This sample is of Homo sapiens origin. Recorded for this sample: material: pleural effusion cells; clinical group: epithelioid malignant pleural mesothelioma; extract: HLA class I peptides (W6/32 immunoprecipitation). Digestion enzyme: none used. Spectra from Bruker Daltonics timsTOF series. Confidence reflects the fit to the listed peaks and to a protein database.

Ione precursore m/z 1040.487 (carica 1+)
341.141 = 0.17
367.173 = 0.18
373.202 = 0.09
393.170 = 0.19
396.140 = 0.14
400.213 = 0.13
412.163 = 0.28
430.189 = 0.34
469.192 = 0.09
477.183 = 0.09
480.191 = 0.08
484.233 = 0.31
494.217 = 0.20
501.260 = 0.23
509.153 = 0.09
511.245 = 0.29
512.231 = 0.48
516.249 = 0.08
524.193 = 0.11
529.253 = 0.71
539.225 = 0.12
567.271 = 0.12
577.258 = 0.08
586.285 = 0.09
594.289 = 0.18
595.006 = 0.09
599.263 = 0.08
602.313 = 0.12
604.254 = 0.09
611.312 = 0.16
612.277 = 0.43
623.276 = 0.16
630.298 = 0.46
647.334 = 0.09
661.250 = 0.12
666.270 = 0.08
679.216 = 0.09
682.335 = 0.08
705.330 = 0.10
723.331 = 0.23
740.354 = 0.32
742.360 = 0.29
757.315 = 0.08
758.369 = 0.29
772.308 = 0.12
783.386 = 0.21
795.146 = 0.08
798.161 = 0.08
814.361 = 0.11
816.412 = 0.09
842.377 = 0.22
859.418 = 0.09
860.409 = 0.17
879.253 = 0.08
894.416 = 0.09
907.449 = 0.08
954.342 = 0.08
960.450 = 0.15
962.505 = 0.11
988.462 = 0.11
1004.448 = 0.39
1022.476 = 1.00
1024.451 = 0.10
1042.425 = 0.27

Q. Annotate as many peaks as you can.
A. y4 512.231, y5 611.312, y6 682.335, y7 783.386, b4 430.189, b5 529.253, b6 630.298, b7 758.369, b8 859.418, y3-H2O 393.170, y4-H2O 494.217, y5-NH3 594.289, y8-H2O 894.416, b4-H2O 412.163, b5-H2O 511.245, b6-H2O 612.277, b7-H2O 740.354, b8-NH3 842.377, a5 501.260, a6 602.313, parent-H2O 1022.476, internal TAVT 373.202, internal AVTQ 400.213

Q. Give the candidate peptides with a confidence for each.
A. QETAVTQTY - 98%

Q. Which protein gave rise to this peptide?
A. Fibronectin (FN1, P02751), residues 343 to 351.

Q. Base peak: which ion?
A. Peak m/z 1022.476 -> parent-H2O: the whole peptide after loss of water.